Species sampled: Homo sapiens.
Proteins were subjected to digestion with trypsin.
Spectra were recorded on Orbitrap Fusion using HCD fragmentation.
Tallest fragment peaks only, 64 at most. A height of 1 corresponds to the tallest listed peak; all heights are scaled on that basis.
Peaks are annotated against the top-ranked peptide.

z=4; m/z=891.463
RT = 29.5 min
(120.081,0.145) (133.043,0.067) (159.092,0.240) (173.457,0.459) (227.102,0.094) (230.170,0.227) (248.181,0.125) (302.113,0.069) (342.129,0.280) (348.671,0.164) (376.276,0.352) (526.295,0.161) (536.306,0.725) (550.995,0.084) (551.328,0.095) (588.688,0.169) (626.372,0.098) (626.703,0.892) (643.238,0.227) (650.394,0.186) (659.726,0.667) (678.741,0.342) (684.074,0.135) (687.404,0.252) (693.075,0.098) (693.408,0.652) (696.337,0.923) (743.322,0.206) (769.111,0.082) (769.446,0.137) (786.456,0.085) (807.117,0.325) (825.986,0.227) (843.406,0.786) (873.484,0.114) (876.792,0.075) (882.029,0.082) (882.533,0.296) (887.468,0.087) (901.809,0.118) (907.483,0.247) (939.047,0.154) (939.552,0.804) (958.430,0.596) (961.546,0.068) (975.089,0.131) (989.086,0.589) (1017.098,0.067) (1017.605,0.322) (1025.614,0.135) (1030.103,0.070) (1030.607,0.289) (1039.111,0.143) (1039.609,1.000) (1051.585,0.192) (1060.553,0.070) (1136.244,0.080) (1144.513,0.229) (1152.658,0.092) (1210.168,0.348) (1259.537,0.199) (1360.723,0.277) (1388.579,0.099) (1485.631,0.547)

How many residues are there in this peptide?
Length: 21 residues.

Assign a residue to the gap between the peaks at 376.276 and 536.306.
Measured gap 160.030 versus residue mass 160.031: a match to cysteine (C) with carbamidomethylation.

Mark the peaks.
  376.28 y1
  536.31 y2
  696.34 y3
  348.67 y3++
  843.41 y4
  958.43 y5
  1144.51 y6
  1259.54 y7
  1388.58 y8
  1485.63 y9
  743.32 y9++
  1051.59 b5
  526.30 b5++
  769.45 b7++
  825.99 b8++
  551.00 b8+++
  882.53 b9++
  588.69 b9+++
  939.55 b10++
  626.70 b10+++
  989.09 b11++
  659.73 b11+++
  1039.61 b12++
  693.41 b12+++
  1152.66 b14++
  1210.17 b15++
  807.12 b15+++
  1360.72 b17++
  907.48 b17+++
  1030.61 b12-H2O++
  227.10 internal PE
  302.11 internal DW
  342.13 internal PED
  643.24 internal PEDWD
  120.08 imm F
  133.04 imm C(cam)
  159.09 imm W
  230.17 cleaved tag
  551.33 b8+++ isotope

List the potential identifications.
[+229.1629]-EK[+229.1629]GYDK[+229.1629]ELLNVTPEDWDFC[+57.0215]C[+57.0215]K[+229.1629] (90%) / [+229.1629]-K[+229.1629]EGYDK[+229.1629]ELLNVTPEDWDFC[+57.0215]C[+57.0215]K[+229.1629] (10%)
These differ by one swap of neighbours.

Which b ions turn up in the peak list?
b5, b7, b8, b9, b10, b11, b12, b14, b15 and b17.

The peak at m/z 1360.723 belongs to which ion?
mz=1360.723; ion=b17++; description=the first 17 residues (EKGYDKELLNVTPEDWD), charge 2+

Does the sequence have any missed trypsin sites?
2 in total, after K2 and K6.